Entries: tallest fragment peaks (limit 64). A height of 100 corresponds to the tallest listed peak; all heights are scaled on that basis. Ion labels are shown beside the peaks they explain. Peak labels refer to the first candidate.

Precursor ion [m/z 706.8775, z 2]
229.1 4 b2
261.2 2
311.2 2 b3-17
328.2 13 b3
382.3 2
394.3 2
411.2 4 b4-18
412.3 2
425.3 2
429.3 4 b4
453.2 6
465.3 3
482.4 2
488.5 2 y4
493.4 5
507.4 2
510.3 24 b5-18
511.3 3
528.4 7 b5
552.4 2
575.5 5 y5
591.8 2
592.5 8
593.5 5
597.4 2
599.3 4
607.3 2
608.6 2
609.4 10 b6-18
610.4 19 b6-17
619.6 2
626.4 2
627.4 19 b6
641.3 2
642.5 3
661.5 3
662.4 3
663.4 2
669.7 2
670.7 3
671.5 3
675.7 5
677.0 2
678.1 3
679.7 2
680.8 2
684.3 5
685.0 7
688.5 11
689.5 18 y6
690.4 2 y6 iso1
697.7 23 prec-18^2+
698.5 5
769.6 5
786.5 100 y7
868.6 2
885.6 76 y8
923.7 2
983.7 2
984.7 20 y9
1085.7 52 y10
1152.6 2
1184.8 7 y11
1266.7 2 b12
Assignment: NNVTVVPNSNINK
Estimated confidence: 99%
Other contenders: -
PTMs: none
Mass error: -1.1 ppm
Explained intensity: 75%
Backbone bonds with an ion: 9 of 12
Protein match: Type II NADH:quinone oxidoreductase (NWMN_0809, A0A0H3K7R5)
Neutral mass: 1411.740 Da

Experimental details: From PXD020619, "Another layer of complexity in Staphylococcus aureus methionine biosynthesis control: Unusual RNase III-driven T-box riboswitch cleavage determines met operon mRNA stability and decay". Organism: Staphylococcus aureus subsp. aureus str. Newman. Proteins were subjected to digestion with trypsin. Fragmentation = CID. Expect fragment mass errors of up to 0.5 m/z.